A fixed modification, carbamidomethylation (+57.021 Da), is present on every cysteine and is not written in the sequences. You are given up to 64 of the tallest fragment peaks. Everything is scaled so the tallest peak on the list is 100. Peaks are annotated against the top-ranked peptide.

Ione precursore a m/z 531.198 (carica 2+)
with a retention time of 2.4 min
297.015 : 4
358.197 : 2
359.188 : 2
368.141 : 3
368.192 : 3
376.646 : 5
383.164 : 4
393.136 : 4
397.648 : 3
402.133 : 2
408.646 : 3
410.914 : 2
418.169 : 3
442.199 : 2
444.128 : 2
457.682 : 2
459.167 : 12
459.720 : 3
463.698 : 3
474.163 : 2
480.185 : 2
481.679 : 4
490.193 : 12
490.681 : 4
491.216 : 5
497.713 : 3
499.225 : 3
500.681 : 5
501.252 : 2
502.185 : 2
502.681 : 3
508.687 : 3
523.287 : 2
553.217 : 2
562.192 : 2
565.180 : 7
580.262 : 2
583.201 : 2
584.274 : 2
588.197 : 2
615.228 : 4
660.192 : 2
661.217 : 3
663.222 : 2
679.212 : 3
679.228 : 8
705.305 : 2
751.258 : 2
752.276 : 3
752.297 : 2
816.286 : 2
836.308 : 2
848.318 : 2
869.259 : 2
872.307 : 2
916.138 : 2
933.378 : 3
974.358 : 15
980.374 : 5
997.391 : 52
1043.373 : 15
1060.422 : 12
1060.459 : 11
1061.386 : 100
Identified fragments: y3 +M[+15.9949]Y[+79.9663]R 565.18, y4 +N 679.23, y5 +H 816.29, y5²⁺ 408.65, y6²⁺ +T 459.17, y7 +G 974.36, b4 383.16, y4-CH4SO 615.23, y4-H2O 661.22, y5-CH4SO²⁺ 376.65, b5-NH3 480.19, b7-H2O 869.26, precursor 1061.39
Candidate: SGTHNM[+15.9949]Y[+79.9663]R - 90%
Modifications: oxidation on M6 and phosphorylation on Y7 | Intensity explained: 43% | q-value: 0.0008 | Source protein: Large ribosomal subunit protein eL20 (RPL18A, Q02543) | Precursor neutral mass: 1060.381 Da

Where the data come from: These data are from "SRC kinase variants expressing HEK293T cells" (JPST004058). Derived from Homo sapiens. Sample details: strain: HEK293T; material: cell lysate; extract: TiO2 phosphopeptide enrichment. Proteins were digested with trypsin.